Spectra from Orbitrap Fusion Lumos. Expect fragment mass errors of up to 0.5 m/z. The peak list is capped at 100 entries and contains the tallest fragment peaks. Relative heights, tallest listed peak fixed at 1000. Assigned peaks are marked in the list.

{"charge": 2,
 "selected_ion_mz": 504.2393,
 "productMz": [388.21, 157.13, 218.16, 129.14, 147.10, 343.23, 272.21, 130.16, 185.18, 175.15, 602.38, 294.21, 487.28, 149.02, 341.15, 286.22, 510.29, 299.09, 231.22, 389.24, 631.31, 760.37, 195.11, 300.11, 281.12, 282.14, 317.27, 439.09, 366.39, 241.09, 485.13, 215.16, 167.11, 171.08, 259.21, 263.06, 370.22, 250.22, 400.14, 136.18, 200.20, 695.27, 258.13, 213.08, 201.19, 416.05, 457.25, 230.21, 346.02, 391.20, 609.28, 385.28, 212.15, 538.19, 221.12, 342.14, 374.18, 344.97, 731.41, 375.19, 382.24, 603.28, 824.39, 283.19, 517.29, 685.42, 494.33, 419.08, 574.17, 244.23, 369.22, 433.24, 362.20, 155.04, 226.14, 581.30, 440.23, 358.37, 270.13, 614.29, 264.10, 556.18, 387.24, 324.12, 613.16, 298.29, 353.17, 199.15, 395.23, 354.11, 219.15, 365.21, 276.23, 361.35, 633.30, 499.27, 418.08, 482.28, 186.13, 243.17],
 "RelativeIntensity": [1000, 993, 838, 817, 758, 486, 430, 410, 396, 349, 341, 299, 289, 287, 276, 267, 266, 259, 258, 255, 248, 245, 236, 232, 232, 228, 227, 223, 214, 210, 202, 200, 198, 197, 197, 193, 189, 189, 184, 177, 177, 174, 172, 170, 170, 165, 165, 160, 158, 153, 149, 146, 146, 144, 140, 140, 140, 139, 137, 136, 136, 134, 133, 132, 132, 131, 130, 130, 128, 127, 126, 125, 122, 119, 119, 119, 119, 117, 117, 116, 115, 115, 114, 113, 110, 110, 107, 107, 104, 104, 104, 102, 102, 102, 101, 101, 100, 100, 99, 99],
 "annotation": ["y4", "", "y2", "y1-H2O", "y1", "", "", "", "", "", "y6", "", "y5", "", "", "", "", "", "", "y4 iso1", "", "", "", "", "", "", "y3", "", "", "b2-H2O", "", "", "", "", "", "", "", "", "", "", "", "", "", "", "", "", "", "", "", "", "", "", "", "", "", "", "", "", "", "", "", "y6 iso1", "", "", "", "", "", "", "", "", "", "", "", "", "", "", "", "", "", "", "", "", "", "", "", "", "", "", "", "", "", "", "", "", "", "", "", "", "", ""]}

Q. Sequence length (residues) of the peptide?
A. 9 amino acid residues.

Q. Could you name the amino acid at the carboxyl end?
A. Lysine, symbol K.

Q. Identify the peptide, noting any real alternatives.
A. EEM[+15.9949]DVAVAK
Confidence: near certain